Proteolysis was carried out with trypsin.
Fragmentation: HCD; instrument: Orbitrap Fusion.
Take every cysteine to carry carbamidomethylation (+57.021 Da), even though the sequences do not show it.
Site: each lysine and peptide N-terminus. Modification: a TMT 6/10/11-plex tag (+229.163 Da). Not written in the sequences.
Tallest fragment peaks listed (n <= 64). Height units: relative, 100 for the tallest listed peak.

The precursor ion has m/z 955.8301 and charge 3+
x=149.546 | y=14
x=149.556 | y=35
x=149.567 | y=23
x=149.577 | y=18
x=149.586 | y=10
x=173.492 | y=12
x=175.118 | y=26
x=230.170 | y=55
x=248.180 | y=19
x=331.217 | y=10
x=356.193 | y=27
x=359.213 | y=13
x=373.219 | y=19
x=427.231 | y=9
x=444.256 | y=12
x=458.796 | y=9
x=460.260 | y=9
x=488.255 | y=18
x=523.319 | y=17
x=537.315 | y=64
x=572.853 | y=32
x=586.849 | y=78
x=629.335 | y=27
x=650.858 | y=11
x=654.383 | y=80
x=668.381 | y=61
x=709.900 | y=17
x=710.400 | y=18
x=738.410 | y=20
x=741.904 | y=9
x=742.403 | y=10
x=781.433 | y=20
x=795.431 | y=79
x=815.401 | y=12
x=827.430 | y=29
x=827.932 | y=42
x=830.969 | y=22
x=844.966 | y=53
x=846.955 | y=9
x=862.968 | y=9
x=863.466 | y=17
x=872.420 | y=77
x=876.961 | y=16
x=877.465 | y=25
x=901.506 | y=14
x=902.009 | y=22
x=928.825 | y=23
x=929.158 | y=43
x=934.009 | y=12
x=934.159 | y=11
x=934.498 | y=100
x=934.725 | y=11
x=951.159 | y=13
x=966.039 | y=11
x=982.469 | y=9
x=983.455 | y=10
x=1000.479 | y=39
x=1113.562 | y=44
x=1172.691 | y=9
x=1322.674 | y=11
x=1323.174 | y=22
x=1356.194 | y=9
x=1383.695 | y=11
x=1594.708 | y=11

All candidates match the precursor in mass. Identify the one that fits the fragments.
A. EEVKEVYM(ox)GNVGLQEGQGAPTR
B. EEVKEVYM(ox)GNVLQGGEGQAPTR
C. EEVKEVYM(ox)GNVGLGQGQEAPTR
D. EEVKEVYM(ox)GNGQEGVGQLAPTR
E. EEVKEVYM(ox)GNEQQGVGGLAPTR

Candidate B, EEVKEVYM(ox)GNVLQGGEGQAPTR. A count of matched b and y ions gives 16 for A, 18 for B, 14 for C, 12 for D and 12 for E.

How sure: 0.99
Fragment assignments: 175.118 y1 | 230.170 cleaved tag | 331.217 a1 | 356.193 y3-17 | 359.213 b1 | 373.219 y3 | 427.231 y4-17 | 444.256 y4 | 460.260 a2 | 488.255 b2 | 537.315 b5^2 | 586.849 b6^2 | 629.335 y6 | 668.381 b7^2 | 741.904 b8^2 | 742.403 b8^2 iso1 | 815.401 y8 | 827.430 b10^2 | 827.932 b10^2 iso1 | 872.420 y9 | 876.961 b11^2 | 877.465 b11^2 iso1 | 934.498 prec-64^3 | 982.469 y10-18 | 983.455 y10-17 | 1000.479 y10 | 1113.562 y11 | 1172.691 b6 | 1383.695 y14